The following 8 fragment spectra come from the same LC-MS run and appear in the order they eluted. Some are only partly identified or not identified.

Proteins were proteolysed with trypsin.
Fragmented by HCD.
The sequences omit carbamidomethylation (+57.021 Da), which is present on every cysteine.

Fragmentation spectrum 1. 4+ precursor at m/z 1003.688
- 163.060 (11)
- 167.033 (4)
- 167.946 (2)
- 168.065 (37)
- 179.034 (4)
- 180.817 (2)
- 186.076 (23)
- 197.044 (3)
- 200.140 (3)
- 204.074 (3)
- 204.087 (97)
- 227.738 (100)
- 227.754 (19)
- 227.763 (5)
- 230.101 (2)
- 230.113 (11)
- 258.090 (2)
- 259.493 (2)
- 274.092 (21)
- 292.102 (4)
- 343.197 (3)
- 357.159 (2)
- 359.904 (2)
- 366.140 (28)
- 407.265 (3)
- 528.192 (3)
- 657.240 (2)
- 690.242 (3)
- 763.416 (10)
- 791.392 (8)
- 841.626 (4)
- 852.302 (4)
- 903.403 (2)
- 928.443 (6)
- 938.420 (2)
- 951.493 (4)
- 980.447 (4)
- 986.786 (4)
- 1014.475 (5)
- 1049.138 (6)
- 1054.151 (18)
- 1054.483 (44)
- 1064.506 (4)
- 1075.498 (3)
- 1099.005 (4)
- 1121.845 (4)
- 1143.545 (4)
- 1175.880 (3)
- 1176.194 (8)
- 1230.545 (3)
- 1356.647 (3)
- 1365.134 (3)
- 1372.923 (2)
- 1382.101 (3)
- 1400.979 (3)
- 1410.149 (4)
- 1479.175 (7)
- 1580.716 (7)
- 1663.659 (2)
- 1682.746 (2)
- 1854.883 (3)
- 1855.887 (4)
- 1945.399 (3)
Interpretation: TQLGNCSGIGDPTHYGYSTGQPCVFIK with an N-glycan of about 1054 Da, composition not settled, probability 0.90
Peak annotations: 168.065 = HexNAc-2H2O; 186.076 = HexNAc-H2O; 204.087 = HexNAc; 230.113 = b(2); 258.090 = int(PC); 343.197 = b(3); 357.159 = int(PCV); 366.140 = HexHexNAc; 407.265 = y(3); 528.192 = Hex2HexNAc; 763.416 = y(6); 841.626 = Y2⁴⁺; 1054.151 = Y1³⁺; 1054.483 = Y1³⁺ isotope; 1121.845 = Y2³⁺; 1479.175 = Y0²⁺; 1580.716 = Y1²⁺; 1854.883 = y(16); 1855.887 = y(16) isotope

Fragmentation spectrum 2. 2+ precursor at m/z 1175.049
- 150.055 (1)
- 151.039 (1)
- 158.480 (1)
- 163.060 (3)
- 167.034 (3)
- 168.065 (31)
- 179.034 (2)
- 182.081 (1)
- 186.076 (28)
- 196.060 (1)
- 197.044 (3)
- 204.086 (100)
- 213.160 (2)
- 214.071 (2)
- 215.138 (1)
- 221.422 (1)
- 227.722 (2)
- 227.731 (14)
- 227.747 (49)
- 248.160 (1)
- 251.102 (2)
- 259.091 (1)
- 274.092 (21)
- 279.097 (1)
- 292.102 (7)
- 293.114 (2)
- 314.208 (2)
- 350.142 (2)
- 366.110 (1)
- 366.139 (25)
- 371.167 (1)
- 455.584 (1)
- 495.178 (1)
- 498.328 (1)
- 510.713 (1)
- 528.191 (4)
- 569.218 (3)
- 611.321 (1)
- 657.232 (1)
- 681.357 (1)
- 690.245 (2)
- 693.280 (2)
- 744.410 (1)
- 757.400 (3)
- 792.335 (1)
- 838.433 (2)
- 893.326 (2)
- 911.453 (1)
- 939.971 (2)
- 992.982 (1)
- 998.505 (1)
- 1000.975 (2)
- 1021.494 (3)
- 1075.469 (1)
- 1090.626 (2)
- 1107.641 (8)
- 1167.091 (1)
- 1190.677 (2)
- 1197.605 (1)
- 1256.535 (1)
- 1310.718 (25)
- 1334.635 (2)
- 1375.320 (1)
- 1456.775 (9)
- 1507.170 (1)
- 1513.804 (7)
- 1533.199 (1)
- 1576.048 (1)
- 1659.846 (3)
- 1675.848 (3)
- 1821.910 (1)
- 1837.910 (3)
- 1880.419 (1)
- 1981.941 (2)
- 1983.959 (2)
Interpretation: VLTLANFTTK plus an N-glycan near 1241 Da; its composition is open, probability 0.90
Peak annotations: 168.065 = HexNAc-2H2O; 186.076 = HexNAc-H2O; 204.086 = HexNAc; 213.160 = b(2); 215.138 = int(LT); 248.160 = y(2); 314.208 = b(3); 366.139 = HexHexNAc; 498.328 = b(5); 528.191 = Hex2HexNAc; 681.357 = y(6); 757.400 = Y2²⁺; 838.433 = Y3²⁺; 1107.641 = Y0; 1310.718 = Y1; 1456.775 = Y1+Fuc; 1513.804 = Y2; 1659.846 = Y2+Fuc; 1675.848 = Y3; 1837.910 = Y4

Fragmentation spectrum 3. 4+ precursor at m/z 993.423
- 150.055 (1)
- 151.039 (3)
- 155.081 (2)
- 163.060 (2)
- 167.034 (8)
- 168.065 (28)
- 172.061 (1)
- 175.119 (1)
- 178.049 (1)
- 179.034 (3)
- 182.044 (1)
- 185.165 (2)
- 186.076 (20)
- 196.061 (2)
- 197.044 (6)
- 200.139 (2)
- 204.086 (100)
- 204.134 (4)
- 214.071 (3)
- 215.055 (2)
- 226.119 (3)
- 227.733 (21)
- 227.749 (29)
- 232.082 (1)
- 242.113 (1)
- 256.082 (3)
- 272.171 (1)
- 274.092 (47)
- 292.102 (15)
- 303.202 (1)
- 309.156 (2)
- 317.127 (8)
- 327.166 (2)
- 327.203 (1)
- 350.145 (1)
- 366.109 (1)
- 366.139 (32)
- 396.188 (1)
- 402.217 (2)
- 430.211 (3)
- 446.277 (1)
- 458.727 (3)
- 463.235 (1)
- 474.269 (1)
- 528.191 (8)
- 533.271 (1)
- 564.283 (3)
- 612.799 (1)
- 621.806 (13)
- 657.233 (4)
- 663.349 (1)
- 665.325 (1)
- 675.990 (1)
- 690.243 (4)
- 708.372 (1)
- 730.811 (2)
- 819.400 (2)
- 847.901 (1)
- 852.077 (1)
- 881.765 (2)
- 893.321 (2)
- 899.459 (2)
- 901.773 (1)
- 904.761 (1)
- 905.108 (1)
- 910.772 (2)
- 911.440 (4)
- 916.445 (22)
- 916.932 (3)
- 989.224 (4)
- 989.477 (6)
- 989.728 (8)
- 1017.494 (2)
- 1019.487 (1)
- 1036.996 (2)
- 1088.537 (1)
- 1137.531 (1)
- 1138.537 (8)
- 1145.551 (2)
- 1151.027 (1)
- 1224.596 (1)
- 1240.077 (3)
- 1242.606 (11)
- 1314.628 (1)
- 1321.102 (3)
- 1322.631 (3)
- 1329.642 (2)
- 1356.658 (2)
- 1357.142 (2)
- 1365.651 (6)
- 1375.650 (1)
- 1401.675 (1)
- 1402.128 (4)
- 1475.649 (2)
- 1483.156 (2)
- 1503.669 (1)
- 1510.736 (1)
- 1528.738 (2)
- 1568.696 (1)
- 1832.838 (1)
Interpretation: VINFYAGANQSMNVTCVGK carrying about 1898 Da of N-glycan of unsettled composition, probability 0.90
Peak annotations: 168.065 = HexNAc-2H2O; 185.165 = a(2); 186.076 = HexNAc-H2O; 204.086 = HexNAc; 204.134 = y(2); 274.092 = NeuAc-H2O; 292.102 = NeuAc; 303.202 = y(3); 317.127 = int(CVG); 327.203 = b(3); 366.139 = HexHexNAc; 446.277 = a(4); 463.235 = y(4); 474.269 = b(4); 528.191 = Hex2HexNAc; 564.283 = y(5); 657.233 = HexHexNAcNeuAc; 663.349 = y(6); 708.372 = b(6); 819.400 = b(8)-NH3; 1036.996 = Y0²⁺; 1138.537 = Y1²⁺; 1240.077 = Y2²⁺; 1321.102 = Y3²⁺; 1402.128 = Y4²⁺; 1483.156 = Y5²⁺

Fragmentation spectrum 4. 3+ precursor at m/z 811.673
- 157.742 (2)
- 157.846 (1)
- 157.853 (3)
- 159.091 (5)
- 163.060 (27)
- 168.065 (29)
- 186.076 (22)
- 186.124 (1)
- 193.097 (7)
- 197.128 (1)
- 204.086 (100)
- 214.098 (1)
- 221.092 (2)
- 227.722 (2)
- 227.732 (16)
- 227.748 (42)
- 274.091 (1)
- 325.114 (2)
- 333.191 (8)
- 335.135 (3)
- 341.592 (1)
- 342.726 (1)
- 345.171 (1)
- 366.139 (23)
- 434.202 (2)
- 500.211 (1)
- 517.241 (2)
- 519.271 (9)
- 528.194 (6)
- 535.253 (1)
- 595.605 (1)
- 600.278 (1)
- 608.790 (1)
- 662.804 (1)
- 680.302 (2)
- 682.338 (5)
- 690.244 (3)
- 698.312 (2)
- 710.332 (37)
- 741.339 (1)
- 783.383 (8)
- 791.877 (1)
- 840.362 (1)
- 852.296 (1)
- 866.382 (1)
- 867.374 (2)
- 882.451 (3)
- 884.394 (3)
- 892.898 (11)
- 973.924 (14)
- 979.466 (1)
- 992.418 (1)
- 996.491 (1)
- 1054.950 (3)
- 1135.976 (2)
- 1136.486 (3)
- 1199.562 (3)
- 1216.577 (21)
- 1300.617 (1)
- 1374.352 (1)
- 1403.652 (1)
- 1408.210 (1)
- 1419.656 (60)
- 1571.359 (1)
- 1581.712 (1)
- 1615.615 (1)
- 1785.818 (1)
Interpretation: GYN(HexNAc2Hex5)VTYWWK, probability 0.90
Formula: C107H153N15O49 | Order not shown by the fragments: G1-Y2, W8-K9
Peak annotations: 159.091 = imm. W; 168.065 = HexNAc-2H2O; 186.076 = HexNAc-H2O; 193.097 = a(2); 204.086 = HexNAc; 221.092 = b(2); 333.191 = y(2); 335.135 = b(3); 366.139 = HexHexNAc; 434.202 = b(4); 517.241 = b(5)-H2O; 519.271 = y(3); 528.194 = Hex2HexNAc; 535.253 = b(5); 595.605 = Y3³⁺; 608.790 = Y0²⁺; 680.302 = b(6)-H2O; 682.338 = y(4); 698.312 = b(6); 710.332 = Y1²⁺; 783.383 = y(5); 866.382 = b(7)-H2O; 867.374 = b(7)-NH3; 882.451 = y(6); 884.394 = b(7); 892.898 = Y3²⁺; 973.924 = Y4²⁺; 979.466 = y(7)-NH3; 996.491 = y(7); 1054.950 = Y5²⁺; 1216.577 = Y0; 1419.656 = Y1

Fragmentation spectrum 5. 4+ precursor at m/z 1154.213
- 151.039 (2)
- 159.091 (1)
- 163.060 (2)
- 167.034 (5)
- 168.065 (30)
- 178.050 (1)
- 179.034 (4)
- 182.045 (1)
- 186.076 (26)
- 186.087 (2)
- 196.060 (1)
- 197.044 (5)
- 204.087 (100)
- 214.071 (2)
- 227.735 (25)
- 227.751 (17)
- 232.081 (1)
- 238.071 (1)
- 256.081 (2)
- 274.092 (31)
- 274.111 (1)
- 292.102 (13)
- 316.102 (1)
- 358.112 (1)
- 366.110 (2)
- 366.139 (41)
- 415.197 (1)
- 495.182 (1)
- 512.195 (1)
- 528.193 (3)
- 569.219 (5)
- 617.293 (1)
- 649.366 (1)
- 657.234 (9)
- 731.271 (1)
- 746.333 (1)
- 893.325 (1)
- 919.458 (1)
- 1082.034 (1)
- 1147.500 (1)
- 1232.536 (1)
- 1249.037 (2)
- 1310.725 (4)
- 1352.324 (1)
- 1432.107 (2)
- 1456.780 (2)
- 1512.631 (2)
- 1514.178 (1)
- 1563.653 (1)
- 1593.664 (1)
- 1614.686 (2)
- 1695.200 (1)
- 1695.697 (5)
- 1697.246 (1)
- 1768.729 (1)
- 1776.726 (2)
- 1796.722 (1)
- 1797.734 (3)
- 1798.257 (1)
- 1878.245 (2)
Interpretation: LDWLGNCSGLNDESYGYK carrying about 2523 Da of N-glycan of unsettled composition, probability 0.90
Peak annotations: 159.091 = imm. W; 168.065 = HexNAc-2H2O; 186.076 = HexNAc-H2O; 204.087 = HexNAc; 274.092 = NeuAc-H2O; 292.102 = NeuAc; 366.139 = HexHexNAc; 415.197 = b(3); 528.193 = Hex2HexNAc; 617.293 = y(5); 657.234 = HexHexNAcNeuAc; 746.333 = y(6); 1147.500 = Y1²⁺; 1232.536 = y(11); 1249.037 = Y2²⁺; 1563.653 = y(14)

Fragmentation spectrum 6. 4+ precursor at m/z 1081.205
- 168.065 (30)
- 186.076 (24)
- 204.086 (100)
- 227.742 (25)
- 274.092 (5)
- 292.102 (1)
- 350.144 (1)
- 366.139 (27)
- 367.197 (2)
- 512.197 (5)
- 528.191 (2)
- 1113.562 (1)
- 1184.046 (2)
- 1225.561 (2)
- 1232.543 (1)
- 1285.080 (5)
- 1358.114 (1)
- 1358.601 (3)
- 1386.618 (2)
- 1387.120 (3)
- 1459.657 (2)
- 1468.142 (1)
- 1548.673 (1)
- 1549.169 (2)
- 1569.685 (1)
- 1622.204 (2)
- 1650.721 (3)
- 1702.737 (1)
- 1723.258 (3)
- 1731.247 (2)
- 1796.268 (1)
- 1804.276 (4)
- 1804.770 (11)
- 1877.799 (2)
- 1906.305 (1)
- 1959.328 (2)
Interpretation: unassigned

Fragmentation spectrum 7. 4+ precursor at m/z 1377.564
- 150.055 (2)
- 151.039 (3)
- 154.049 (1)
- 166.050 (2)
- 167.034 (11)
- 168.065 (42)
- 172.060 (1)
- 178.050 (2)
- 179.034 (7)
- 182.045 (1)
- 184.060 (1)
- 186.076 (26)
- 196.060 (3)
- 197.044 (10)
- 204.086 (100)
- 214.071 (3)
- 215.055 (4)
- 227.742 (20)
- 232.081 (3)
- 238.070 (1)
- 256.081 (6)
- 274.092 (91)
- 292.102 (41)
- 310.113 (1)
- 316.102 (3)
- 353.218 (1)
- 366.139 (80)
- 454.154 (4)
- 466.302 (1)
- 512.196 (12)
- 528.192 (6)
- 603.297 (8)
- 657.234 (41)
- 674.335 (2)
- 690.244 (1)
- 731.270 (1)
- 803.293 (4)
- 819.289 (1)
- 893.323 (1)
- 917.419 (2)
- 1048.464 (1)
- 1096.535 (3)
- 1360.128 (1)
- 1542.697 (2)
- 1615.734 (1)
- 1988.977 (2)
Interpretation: AVISLLNETMNEAPEETK plus an N-glycan near 3518 Da; its composition is open, probability 0.90
Peak annotations: 168.065 = HexNAc-2H2O; 186.076 = HexNAc-H2O; 204.086 = HexNAc; 274.092 = NeuAc-H2O; 292.102 = NeuAc; 353.218 = b(4)-H2O; 366.139 = HexHexNAc; 466.302 = b(5)-H2O; 512.196 = HexHexNAcFuc; 528.192 = Hex2HexNAc; 603.297 = y(5); 657.234 = HexHexNAcNeuAc; 674.335 = y(6); 917.419 = y(8); 1048.464 = y(9); 1096.535 = Y1²⁺; 1360.128 = Y4²⁺; 1988.977 = Y0

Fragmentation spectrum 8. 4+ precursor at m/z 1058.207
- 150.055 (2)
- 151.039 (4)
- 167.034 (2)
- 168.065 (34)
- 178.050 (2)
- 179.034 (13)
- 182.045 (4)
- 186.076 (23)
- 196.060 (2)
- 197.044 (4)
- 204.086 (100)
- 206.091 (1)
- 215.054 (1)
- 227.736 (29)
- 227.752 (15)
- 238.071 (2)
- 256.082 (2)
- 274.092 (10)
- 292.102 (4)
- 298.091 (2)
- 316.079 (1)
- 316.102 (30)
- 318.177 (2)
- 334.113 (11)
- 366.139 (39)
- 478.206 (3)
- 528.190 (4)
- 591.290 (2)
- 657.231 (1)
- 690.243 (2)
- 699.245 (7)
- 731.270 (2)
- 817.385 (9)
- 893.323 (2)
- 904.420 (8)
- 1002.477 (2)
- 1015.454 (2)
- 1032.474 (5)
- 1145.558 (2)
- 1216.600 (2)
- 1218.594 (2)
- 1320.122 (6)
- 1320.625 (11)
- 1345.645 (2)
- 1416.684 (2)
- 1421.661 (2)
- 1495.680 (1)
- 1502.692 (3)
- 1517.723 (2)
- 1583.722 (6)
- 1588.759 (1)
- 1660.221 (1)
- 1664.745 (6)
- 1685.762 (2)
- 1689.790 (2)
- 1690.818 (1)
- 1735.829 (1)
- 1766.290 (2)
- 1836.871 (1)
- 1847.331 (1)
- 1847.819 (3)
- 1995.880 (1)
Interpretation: SLGEVN(HexNAc5Hex3NeuAc1)FTATAEALQSPELCGNK isolated at M+1, probability 0.90
Formula: C172H278N34O86S | Order not shown by the fragments: S1-N6, P17-E18, G21-K23
Peak annotations: 168.065 = HexNAc-2H2O; 186.076 = HexNAc-H2O; 204.086 = HexNAc; 274.092 = NeuAc-H2O; 292.102 = NeuAc; 318.177 = y(3); 366.139 = HexHexNAc; 478.206 = y(4); 528.190 = Hex2HexNAc; 591.290 = y(5); 657.231 = HexHexNAcNeuAc; 817.385 = y(7); 904.420 = y(8); 1002.477 = b(10)-H2O; 1015.454 = y(9)-NH3; 1032.474 = y(9); 1145.558 = y(10); 1216.600 = y(11); 1218.594 = Y0²⁺; 1320.122 = Y1²⁺; 1320.625 = Y1²⁺ isotope; 1345.645 = y(12); 1416.684 = y(13); 1421.661 = Y2²⁺; 1502.692 = Y3²⁺; 1517.723 = y(14); 1583.722 = Y4²⁺; 1588.759 = y(15); 1664.745 = Y5²⁺; 1689.790 = y(16); 1836.871 = y(17)